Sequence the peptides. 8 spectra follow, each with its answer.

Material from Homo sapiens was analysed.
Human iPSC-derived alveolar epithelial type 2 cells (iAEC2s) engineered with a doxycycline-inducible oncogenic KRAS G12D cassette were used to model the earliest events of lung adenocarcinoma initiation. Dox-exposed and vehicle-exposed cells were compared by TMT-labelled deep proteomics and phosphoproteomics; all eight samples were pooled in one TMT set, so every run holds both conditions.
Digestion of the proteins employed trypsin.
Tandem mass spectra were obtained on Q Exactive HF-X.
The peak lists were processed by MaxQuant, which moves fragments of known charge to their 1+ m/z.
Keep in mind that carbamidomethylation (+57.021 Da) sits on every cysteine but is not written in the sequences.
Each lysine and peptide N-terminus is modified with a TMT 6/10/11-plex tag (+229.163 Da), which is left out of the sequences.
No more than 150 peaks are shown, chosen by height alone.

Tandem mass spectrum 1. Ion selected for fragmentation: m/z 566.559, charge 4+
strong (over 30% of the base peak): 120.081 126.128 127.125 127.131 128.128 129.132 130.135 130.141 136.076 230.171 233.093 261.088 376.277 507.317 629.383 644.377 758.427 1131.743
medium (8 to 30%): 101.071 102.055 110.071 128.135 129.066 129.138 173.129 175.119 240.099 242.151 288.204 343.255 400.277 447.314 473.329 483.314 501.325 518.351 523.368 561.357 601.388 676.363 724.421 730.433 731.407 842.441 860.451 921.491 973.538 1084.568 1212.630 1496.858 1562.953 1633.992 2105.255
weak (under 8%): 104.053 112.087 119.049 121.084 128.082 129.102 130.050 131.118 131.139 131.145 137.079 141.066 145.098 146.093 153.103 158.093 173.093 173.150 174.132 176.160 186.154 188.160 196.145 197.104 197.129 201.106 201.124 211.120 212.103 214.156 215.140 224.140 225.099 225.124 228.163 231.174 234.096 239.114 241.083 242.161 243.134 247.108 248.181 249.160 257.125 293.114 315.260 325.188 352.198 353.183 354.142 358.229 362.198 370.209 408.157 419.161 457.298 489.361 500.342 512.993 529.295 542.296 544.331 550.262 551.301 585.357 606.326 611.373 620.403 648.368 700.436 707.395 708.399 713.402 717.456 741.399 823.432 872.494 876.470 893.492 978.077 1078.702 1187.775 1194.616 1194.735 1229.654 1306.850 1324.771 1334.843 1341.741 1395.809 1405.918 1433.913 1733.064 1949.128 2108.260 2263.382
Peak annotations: 101.071 -> immonium Q, 102.055 -> immonium E, 104.053 -> immonium M, 110.071 -> immonium H, 126.128 -> tag reporter, 127.125 -> tag reporter, 127.131 -> tag reporter, 128.128 -> tag reporter, 128.135 -> tag reporter, 129.132 -> tag reporter, 129.138 -> tag reporter, 130.135 -> tag reporter, 130.141 -> tag reporter, 131.139 -> tag reporter, 131.145 -> tag reporter, 136.076 -> immonium Y, 137.079 -> immonium Y iso1, 197.104 -> internal-SH-CO, 214.156 -> internal-LQ-CO, 215.140 -> internal-LE-CO, 225.099 -> internal-SH, 225.124 -> internal-LE-H2O, 230.171 -> whole tag, 231.174 -> whole tag iso1, 242.151 -> internal-LQ, 243.134 -> internal-LE, 257.125 -> internal-QQ, 293.114 -> internal-EY, 315.260 -> a1, 343.255 -> b1, 354.142 -> internal-ESH, 370.209 -> internal-LQQ, 376.277 -> y1, 400.277 -> b2, 473.329 -> a3, 483.314 -> b3-H2O, 501.325 -> b3, 507.317 -> y2, 542.296 -> y7-H2O 2+, 551.301 -> y7 2+, 601.388 -> a4, 606.326 -> y8-H2O 2+, 611.373 -> b4-H2O, 629.383 -> b4, 644.377 -> y3, 713.402 -> y4-H2O, 730.433 -> a5, 731.407 -> y4, 741.399 -> b5-NH3, 758.427 -> b5, 842.441 -> y5-H2O, 860.451 -> y5, 893.492 -> a6, 921.491 -> b6, 973.538 -> y6, 1084.568 -> y7-NH3, 1212.630 -> y8-NH3, 1229.654 -> y8
ID: LGTQEYLQQLESHMK [0.99]

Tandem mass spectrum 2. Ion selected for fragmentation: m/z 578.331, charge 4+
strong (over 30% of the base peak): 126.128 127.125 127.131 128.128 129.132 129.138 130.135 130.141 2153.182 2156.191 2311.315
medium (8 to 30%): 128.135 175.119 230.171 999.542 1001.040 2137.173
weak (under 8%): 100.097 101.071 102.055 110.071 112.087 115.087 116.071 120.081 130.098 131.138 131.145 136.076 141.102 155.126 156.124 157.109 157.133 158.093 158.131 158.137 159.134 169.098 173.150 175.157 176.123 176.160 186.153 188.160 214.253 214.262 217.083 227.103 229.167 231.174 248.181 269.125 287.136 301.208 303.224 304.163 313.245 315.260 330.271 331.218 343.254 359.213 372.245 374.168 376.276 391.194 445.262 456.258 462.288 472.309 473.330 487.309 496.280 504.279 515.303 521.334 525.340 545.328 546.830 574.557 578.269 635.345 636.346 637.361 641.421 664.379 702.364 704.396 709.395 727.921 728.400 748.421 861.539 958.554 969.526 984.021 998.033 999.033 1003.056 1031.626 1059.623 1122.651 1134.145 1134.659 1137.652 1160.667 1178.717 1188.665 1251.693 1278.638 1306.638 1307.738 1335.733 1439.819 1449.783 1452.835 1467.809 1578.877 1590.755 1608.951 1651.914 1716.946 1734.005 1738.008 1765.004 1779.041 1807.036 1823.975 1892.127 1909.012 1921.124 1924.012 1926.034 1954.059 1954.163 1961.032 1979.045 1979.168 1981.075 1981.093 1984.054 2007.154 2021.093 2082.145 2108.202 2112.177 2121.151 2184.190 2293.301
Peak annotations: 101.071 -> immonium Q, 102.055 -> immonium E, 112.087 -> immonium R-NH3, 120.081 -> immonium F, 126.128 -> tag reporter, 127.125 -> tag reporter, 127.131 -> tag reporter, 128.128 -> tag reporter, 128.135 -> tag reporter, 129.132 -> tag reporter, 129.138 -> tag reporter, 130.135 -> tag reporter, 130.141 -> tag reporter, 131.138 -> tag reporter, 131.145 -> tag reporter, 157.109 -> y1-H2O, 158.093 -> y1-NH3, 175.119 -> y1, 176.123 -> y1 iso1, 230.171 -> whole tag, 231.174 -> whole tag iso1, 287.136 -> y2-NH3, 303.224 -> a1, 304.163 -> y2, 331.218 -> b1, 374.168 -> y3-NH3, 391.194 -> y3, 445.262 -> b2, 504.279 -> y4, 545.328 -> a3, 702.364 -> b4, 861.539 -> y5, 958.554 -> y6-NH3, 1031.626 -> a5, 1059.623 -> b5, 1122.651 -> y7, 1160.667 -> a6, 1188.665 -> b6, 1251.693 -> y8, 1307.738 -> a7, 1335.733 -> b7, 1449.783 -> b8, 1608.951 -> y9, 1738.008 -> y10, 1779.041 -> a9, 1807.036 -> b9, 1979.168 -> a11, 2007.154 -> b11
ID: TNQEKEFNKLSER [0.90]

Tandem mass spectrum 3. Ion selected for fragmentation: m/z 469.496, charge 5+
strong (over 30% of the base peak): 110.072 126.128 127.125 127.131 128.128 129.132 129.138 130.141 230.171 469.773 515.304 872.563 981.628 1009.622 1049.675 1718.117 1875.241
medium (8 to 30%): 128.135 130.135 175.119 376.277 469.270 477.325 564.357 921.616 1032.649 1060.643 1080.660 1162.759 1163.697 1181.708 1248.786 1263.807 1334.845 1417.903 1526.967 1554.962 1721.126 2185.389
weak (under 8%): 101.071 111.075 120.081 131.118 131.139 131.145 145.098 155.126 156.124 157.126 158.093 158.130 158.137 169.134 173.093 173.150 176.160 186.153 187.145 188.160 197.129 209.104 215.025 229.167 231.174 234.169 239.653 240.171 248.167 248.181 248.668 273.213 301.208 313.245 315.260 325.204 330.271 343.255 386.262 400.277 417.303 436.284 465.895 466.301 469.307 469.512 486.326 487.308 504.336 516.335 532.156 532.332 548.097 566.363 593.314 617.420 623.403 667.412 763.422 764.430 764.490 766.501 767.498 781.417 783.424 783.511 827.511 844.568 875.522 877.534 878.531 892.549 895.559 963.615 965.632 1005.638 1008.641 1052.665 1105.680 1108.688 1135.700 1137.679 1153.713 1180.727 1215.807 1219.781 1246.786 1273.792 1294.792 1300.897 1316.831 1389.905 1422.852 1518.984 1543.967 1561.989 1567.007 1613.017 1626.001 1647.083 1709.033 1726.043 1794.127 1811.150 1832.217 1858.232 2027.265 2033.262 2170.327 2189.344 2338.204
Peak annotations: 101.071 -> immonium Q, 110.072 -> immonium H, 111.075 -> immonium H iso1, 126.128 -> tag reporter, 127.125 -> tag reporter, 127.131 -> tag reporter, 128.128 -> tag reporter, 128.135 -> tag reporter, 129.132 -> tag reporter, 129.138 -> tag reporter, 130.135 -> tag reporter, 130.141 -> tag reporter, 131.139 -> tag reporter, 131.145 -> tag reporter, 145.098 -> internal-AT-CO, 173.093 -> internal-AT, 209.104 -> internal-HA, 230.171 -> whole tag, 231.174 -> whole tag iso1, 315.260 -> a1, 343.255 -> b1, 376.277 -> y1, 400.277 -> b2, 465.895 -> prec-H2O 5+, 477.325 -> y2, 486.326 -> internal-QK, 487.308 -> a3, 515.304 -> b3, 516.335 -> y5-H2O 2+, 564.357 -> y3, 566.363 -> internal-KHA, 623.403 -> y7-H2O 2+, 667.412 -> internal-KHAT, 844.568 -> a4, 872.563 -> b4, 921.616 -> y4, 981.628 -> a5, 1009.622 -> b5, 1032.649 -> y5-NH3, 1049.675 -> y5, 1052.665 -> a6, 1080.660 -> b6, 1153.713 -> a7, 1162.759 -> y6, 1163.697 -> b7-H2O, 1181.708 -> b7, 1246.786 -> y7-NH3, 1263.807 -> y7, 1294.792 -> b8, 1316.831 -> y8-H2O, 1334.845 -> y8, 1422.852 -> b9, 1811.150 -> y10-H2O
ID: LGDKHATLQKSTK [0.99]

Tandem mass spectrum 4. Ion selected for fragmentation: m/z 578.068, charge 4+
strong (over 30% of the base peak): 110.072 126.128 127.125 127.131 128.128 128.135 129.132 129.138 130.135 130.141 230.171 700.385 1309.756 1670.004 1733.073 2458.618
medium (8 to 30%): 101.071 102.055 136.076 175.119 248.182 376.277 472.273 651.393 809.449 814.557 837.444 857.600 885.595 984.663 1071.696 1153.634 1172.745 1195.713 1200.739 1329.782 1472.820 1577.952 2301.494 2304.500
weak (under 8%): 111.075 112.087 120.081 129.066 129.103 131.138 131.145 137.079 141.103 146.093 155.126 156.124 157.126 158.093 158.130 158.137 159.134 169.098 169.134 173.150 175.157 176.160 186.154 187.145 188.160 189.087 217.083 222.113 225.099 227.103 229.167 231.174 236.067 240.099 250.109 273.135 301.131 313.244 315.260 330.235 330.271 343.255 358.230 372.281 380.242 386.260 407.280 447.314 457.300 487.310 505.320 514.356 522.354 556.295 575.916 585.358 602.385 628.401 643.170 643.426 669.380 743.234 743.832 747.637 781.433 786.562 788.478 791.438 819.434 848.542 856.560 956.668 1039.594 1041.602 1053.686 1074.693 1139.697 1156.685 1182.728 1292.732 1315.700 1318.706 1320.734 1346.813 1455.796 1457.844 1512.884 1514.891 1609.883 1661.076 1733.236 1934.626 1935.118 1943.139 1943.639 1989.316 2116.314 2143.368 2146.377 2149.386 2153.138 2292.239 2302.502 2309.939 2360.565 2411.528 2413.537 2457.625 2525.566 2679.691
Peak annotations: 101.071 -> immonium Q, 102.055 -> immonium E, 110.072 -> immonium H, 111.075 -> immonium H iso1, 120.081 -> immonium F, 126.128 -> tag reporter, 127.125 -> tag reporter, 127.131 -> tag reporter, 128.128 -> tag reporter, 128.135 -> tag reporter, 129.132 -> tag reporter, 129.138 -> tag reporter, 130.135 -> tag reporter, 130.141 -> tag reporter, 131.138 -> tag reporter, 131.145 -> tag reporter, 136.076 -> immonium Y, 137.079 -> immonium Y iso1, 230.171 -> whole tag, 231.174 -> whole tag iso1, 330.235 -> a1, 358.230 -> b1, 376.277 -> y1, 472.273 -> b2, 487.310 -> y2-H2O, 505.320 -> y2, 585.358 -> b3, 700.385 -> b4, 781.433 -> y4, 809.449 -> a5, 819.434 -> b5-H2O, 837.444 -> b5, 1195.713 -> y6, 1292.732 -> y7-NH3, 1309.756 -> y7, 1455.796 -> y8-NH3, 1472.820 -> y8, 1609.883 -> y9
ID: QNLDHYNGKEFEK [0.99]

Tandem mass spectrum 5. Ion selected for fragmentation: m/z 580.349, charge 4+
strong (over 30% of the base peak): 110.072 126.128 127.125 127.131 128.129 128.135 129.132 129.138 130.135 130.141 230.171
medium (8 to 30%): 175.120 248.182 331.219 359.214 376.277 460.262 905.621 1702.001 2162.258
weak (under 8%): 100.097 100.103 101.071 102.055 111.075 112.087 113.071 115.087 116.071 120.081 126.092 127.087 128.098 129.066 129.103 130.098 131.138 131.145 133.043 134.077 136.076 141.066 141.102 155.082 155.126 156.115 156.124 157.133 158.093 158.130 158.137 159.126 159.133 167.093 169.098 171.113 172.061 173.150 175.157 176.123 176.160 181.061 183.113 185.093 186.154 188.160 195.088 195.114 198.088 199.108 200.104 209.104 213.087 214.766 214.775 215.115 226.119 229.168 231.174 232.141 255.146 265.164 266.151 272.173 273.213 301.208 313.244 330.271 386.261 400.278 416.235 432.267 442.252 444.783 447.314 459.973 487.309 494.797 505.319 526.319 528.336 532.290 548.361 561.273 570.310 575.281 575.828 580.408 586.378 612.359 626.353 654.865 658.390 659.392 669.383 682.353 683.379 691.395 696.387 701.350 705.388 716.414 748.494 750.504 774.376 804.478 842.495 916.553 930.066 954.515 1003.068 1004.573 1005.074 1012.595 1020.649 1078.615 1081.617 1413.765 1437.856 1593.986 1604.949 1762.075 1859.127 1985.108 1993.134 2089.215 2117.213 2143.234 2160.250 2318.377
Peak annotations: 102.055 -> immonium E, 126.128 -> tag reporter, 127.125 -> tag reporter, 127.131 -> tag reporter, 128.129 -> tag reporter, 128.135 -> tag reporter, 129.132 -> tag reporter, 129.138 -> tag reporter, 130.135 -> tag reporter, 130.141 -> tag reporter, 131.138 -> tag reporter, 131.145 -> tag reporter, 230.171 -> whole tag, 231.174 -> whole tag iso1, 331.219 -> a1, 359.214 -> b1, 376.277 -> y1, 432.267 -> a2, 442.252 -> b2-H2O, 447.314 -> y2, 459.973 -> y6 3+, 460.262 -> b2, 548.361 -> y3, 905.621 -> y4, 930.066 -> y11 2+, 1020.649 -> y5, 1413.765 -> b9, 1593.986 -> y8, 1762.075 -> y10, 1859.127 -> y11, 2318.377 -> prec
ID: ETPPASEKDKTAK [0.99]

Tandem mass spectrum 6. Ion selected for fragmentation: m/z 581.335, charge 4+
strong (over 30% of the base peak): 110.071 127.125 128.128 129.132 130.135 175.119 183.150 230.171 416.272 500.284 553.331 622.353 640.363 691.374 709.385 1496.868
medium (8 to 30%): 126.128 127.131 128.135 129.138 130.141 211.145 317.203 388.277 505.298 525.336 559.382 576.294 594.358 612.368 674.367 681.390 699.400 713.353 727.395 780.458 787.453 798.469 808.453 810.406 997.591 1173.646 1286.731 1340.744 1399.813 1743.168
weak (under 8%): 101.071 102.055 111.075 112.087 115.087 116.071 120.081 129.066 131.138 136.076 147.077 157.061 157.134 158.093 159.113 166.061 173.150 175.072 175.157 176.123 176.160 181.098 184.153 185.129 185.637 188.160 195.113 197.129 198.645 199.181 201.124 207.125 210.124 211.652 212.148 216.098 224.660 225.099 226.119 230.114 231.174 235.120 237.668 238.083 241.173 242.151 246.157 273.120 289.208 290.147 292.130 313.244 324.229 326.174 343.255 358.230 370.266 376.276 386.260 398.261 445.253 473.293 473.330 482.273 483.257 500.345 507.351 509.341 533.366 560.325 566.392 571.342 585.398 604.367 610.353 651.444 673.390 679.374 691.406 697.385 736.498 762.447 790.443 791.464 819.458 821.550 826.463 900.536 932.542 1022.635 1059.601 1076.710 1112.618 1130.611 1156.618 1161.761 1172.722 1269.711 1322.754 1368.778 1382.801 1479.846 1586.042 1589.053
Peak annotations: 110.071 -> immonium H, 111.075 -> immonium H iso1, 112.087 -> immonium R-NH3, 126.128 -> tag reporter, 127.125 -> tag reporter, 127.131 -> tag reporter, 128.128 -> tag reporter, 128.135 -> tag reporter, 129.132 -> tag reporter, 129.138 -> tag reporter, 130.135 -> tag reporter, 130.141 -> tag reporter, 131.138 -> tag reporter, 147.077 -> internal-SS-CO, 157.061 -> internal-SS-H2O, 158.093 -> y1-NH3, 175.072 -> internal-SS, 175.119 -> y1, 176.123 -> y1 iso1, 183.150 -> internal-PL-CO, 184.153 -> internal-PL-CO iso1, 197.129 -> internal-VP, 211.145 -> internal-PL, 212.148 -> internal-PL iso1, 225.099 -> internal-HS, 230.171 -> whole tag, 231.174 -> whole tag iso1, 273.120 -> y2-NH3, 289.208 -> a1, 290.147 -> y2, 317.203 -> b1, 324.229 -> internal-PLL, 326.174 -> internal-DPI, 388.277 -> a2, 398.261 -> b2-H2O, 416.272 -> b2, 473.293 -> internal-KD, 482.273 -> y4-H2O, 483.257 -> y4-NH3, 500.284 -> y4, 525.336 -> a3, 553.331 -> b3, 560.325 -> internal-SKD, 612.368 -> a4, 622.353 -> b4-H2O, 640.363 -> b4, 674.367 -> internal-NSKD, 691.406 -> y10-H2O 2+, 699.400 -> a5, 709.385 -> b5-H2O, 727.395 -> b5, 798.469 -> y12 2+, 808.453 -> b6-H2O, 826.463 -> b6, 1059.601 -> y7, 1156.618 -> y8-NH3, 1173.646 -> y8, 1269.711 -> y9-NH3, 1286.731 -> y9, 1399.813 -> y10, 1479.846 -> y11-NH3, 1496.868 -> y11
ID: SVHSSVPLLNSKDPIDR [0.99]

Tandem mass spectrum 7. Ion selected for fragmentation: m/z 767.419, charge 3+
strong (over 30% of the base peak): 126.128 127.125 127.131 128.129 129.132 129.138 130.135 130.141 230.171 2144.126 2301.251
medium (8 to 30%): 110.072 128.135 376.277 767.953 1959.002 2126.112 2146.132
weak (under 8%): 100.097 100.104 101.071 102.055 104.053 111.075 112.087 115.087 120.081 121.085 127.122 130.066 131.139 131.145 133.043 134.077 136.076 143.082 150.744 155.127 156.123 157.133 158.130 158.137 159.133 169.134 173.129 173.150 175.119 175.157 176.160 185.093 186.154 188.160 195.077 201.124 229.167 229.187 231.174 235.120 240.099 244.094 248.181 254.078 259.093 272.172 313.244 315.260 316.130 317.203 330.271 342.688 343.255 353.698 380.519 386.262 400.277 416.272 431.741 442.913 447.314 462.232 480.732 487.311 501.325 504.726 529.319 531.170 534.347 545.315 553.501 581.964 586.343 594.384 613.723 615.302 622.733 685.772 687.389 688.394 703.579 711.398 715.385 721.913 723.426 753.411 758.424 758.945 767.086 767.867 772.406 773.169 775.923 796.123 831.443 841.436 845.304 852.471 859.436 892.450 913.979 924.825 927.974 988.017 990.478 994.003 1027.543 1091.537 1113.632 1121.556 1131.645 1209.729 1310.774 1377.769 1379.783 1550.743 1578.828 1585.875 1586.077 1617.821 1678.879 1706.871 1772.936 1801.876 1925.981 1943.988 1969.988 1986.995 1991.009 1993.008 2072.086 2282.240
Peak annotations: 102.055 -> immonium E, 104.053 -> immonium M, 120.081 -> immonium F, 121.085 -> immonium F iso1, 126.128 -> tag reporter, 127.122 -> tag reporter, 127.125 -> tag reporter, 127.131 -> tag reporter, 128.129 -> tag reporter, 128.135 -> tag reporter, 129.132 -> tag reporter, 129.138 -> tag reporter, 130.135 -> tag reporter, 130.141 -> tag reporter, 131.139 -> tag reporter, 131.145 -> tag reporter, 230.171 -> whole tag, 231.174 -> whole tag iso1, 315.260 -> a1, 343.255 -> b1, 376.277 -> y1, 400.277 -> b2, 447.314 -> y2, 501.325 -> a3, 529.319 -> b3, 586.343 -> b4, 594.384 -> y3, 687.389 -> a5, 715.385 -> b5, 723.426 -> y4, 772.406 -> b6, 831.443 -> a7, 841.436 -> b7-H2O, 852.471 -> y5, 859.436 -> b7, 990.478 -> b8, 1091.537 -> b9, 1209.729 -> y6, 1310.774 -> y7, 1585.875 -> y10, 1678.879 -> a12, 1706.871 -> b12
ID: LGEGEGSMTKEEFAK [0.99]

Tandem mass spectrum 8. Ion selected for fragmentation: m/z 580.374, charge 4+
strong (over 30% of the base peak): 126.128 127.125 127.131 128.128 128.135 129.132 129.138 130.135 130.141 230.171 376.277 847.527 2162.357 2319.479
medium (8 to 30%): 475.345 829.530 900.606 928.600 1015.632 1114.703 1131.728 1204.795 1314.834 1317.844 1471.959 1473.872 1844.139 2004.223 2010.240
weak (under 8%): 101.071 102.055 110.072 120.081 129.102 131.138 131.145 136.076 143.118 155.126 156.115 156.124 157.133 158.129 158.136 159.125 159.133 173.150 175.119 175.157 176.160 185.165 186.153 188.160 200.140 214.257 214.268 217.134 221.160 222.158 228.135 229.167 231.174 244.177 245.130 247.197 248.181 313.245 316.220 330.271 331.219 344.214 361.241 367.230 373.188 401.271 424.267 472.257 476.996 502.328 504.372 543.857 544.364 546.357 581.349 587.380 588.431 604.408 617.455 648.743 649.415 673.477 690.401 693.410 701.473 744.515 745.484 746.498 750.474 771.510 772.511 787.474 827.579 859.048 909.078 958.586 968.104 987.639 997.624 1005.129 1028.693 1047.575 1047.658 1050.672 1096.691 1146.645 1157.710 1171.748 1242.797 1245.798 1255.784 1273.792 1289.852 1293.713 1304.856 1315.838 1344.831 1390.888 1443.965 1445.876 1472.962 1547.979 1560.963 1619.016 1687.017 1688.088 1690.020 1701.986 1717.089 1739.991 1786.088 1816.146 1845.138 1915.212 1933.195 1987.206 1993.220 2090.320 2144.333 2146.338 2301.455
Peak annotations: 101.071 -> immonium Q, 120.081 -> immonium F, 126.128 -> tag reporter, 127.125 -> tag reporter, 127.131 -> tag reporter, 128.128 -> tag reporter, 128.135 -> tag reporter, 129.132 -> tag reporter, 129.138 -> tag reporter, 130.135 -> tag reporter, 130.141 -> tag reporter, 131.138 -> tag reporter, 131.145 -> tag reporter, 228.135 -> internal-AGV, 230.171 -> whole tag, 231.174 -> whole tag iso1, 316.220 -> a1, 344.214 -> b1, 367.230 -> y4-NH3 2+, 373.188 -> internal-PFQ, 376.277 -> y1, 424.267 -> y5 2+, 472.257 -> internal-PFQV, 475.345 -> y2, 544.364 -> internal-SVK, 673.477 -> a2, 701.473 -> b2, 744.515 -> a3, 745.484 -> y9 2+, 750.474 -> y4, 829.530 -> b4, 847.527 -> y5, 900.606 -> a5, 928.600 -> b5, 987.639 -> a6, 997.624 -> b6-H2O, 1015.632 -> b6, 1096.691 -> b7-H2O, 1114.703 -> b7, 1204.795 -> y6, 1390.888 -> y8, 1443.965 -> a8, 1471.959 -> b8, 1472.962 -> b8 iso1, 1816.146 -> a11, 1844.139 -> b11, 1845.138 -> b11 iso1
ID: NKAGVSVKPFQVK [0.99]